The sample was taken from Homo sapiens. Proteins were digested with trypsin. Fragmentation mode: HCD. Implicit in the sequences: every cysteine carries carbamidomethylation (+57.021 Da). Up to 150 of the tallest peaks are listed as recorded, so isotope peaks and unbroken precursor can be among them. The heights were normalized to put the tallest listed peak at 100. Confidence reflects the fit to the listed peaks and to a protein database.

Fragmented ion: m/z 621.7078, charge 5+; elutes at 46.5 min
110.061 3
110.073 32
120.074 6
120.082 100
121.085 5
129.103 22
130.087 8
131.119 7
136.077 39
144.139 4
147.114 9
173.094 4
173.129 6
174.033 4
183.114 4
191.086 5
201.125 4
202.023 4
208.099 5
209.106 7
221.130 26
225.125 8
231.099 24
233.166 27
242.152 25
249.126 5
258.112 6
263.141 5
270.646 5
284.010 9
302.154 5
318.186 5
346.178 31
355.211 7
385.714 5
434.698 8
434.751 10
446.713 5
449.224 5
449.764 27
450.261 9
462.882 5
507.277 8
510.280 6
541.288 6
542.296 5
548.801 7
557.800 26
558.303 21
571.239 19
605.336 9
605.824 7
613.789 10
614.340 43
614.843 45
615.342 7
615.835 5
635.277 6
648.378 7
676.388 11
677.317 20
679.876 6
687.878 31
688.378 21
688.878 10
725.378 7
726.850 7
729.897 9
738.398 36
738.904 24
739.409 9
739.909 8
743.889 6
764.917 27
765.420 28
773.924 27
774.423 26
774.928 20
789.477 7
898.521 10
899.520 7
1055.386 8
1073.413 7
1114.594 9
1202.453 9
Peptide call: [Acetyl]-LQEGYDHSYYFIATFITDHIRHHAK
How sure: 90%
Modified residues: acetylation on the N-terminus | Formula: C144H202N38O40 | Mass error: +2.8 ppm | Protein match: S-formylglutathione hydrolase (ESD, P10768) | Protein positions: 254-278 | Organism: Homo sapiens | Measured neutral mass: 3103.503 Da
Assignments:
| m/z | ion |
|---|---|
| 110.07 | H immonium |
| 120.08 | F immonium |
| 121.09 | F immonium M+1 |
| 129.10 | y1-H2O |
| 130.09 | y1-NH3 |
| 136.08 | Y immonium |
| 147.11 | y1 |
| 173.09 | internal AT |
| 201.13 | y2-NH3 |
| 209.11 | internal HA |
| 221.13 | internal TF-CO |
| 249.13 | internal TF |
| 258.11 | internal QE |
| 355.21 | y3 |
| 449.76 | y7++ |
| 450.26 | y7++ M+1 |
| 507.28 | y8++ |
| 548.80 | y9-H2O++ |
| 557.80 | y9++ |
| 558.30 | y9++ M+1 |
| 605.34 | y10-H2O++ |
| 605.82 | y10-NH3++ |
| 614.34 | y10++ |
| 614.84 | y10++ M+1 |
| 615.34 | y10++ M+2 |
| 648.38 | y5 |
| 687.88 | y11++ |
| 688.38 | y11++ M+1 |
| 688.88 | y11++ M+2 |
| 729.90 | y12-NH3++ |
| 738.40 | y12++ |
| 738.90 | y12++ M+1 |
| 739.41 | y12++ M+2 |
| 739.91 | y12++ M+3 |
| 764.92 | y13-H2O++ |
| 765.42 | y13-H2O++ M+1 |
| 773.92 | y13++ |
| 774.42 | y13++ M+1 |
| 774.93 | y13++ M+2 |
| 898.52 | y7 |
| 899.52 | y7 M+1 |
| 1114.59 | y9 |